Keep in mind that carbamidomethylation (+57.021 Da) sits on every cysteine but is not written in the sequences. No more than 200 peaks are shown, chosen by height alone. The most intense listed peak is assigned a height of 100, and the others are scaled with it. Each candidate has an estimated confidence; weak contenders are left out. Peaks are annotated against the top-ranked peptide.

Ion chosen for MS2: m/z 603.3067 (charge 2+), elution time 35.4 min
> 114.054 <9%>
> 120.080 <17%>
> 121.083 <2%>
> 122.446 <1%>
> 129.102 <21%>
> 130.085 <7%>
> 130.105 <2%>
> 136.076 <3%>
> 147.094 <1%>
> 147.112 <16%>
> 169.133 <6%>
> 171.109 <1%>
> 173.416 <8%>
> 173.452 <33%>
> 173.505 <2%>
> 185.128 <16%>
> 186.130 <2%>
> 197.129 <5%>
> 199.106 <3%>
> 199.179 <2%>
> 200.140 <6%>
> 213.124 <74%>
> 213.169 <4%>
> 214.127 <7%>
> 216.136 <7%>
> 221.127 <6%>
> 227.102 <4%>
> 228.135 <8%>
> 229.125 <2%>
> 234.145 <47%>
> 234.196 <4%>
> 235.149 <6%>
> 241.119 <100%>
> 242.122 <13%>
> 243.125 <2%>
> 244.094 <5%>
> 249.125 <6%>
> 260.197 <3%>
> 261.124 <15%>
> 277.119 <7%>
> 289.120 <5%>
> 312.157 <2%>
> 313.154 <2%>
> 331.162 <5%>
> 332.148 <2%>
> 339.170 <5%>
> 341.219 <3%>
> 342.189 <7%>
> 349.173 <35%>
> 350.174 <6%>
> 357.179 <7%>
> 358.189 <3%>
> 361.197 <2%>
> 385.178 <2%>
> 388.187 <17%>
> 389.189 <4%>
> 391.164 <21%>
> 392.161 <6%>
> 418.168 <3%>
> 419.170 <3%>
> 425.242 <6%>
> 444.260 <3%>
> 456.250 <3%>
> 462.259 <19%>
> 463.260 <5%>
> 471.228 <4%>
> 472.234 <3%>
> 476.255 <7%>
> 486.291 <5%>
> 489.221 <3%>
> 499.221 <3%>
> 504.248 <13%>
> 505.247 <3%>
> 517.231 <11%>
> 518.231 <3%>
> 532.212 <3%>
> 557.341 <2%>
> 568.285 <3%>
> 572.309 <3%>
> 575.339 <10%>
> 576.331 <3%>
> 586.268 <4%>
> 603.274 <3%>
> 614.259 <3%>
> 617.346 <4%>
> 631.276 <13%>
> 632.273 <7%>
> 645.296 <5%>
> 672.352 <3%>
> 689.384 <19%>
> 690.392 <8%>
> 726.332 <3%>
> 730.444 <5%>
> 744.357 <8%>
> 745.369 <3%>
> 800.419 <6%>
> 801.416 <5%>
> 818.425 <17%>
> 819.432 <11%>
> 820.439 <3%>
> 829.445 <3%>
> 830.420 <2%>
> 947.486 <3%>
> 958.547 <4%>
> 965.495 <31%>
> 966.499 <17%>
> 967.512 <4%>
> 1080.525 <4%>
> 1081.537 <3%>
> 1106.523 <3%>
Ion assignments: 241.119 = b2, 213.124 = a2, 234.145 = y2, 349.173 = y3, 965.495 = y8, 129.102 = y1-H2O, 391.164 = FEN internal, 689.384 = y6, 462.259 = y4, 120.080 = immonium F, 966.499 = y8 isotope, 818.425 = y7, 388.187 = b3, 147.112 = y1, 242.122 = b2 isotope, 504.248 = FENL internal, 631.276 = b5, 819.432 = y7 isotope, 517.231 = b4, 575.339 = y5, 228.135 = NL internal, 744.357 = b6, 690.392 = y6 isotope, 357.179 = ENL internal, 277.119 = FE internal, 632.273 = b5 isotope, 214.127 = a2 isotope, 216.136 = y2-H2O, 130.085 = y1-NH3, 800.419 = y7-H2O, 249.125 = FE-CO internal, 350.174 = y3 isotope, 235.149 = y2 isotope, 200.140 = NL-CO internal, 463.260 = y4 isotope, 244.094 = EN internal, 331.162 = y3-H2O, 339.170 = ENL-H2O internal, 801.416 = y7-H2O isotope, 1080.525 = y9, 389.189 = b3 isotope, 505.247 = FENL internal isotope, 1081.537 = y9 isotope, 603.274 = a5, 341.219 = NLI internal, 672.352 = y6-NH3, 499.221 = b4-H2O, 518.231 = b4 isotope, 820.439 = y7 2nd isotope, 947.486 = y8-H2O, 121.083 = immonium F isotope, 332.148 = y3-NH3, 130.105 = y1-H2O isotope, 243.125 = b2 2nd isotope
Top hit: [Delta:H(2)C(2)]-VDFENLIDSK
Confidence: 90%
Mods: an acetaldehyde adduct on the N-terminus | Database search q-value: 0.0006 | Protein match: ATPase, AAA family (spoVK, D5RFJ7) | Location: 164-173 | Taxon: Fusobacterium nucleatum | Order not fixed by the main ion series: none

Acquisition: Organism of origin: Fusobacterium nucleatum subsp. nucleatum ATCC 23726. Conditions of this sample: strain: ATCC 23726. The proteins were cleaved with trypsin. Acquisition: HCD on Orbitrap Fusion.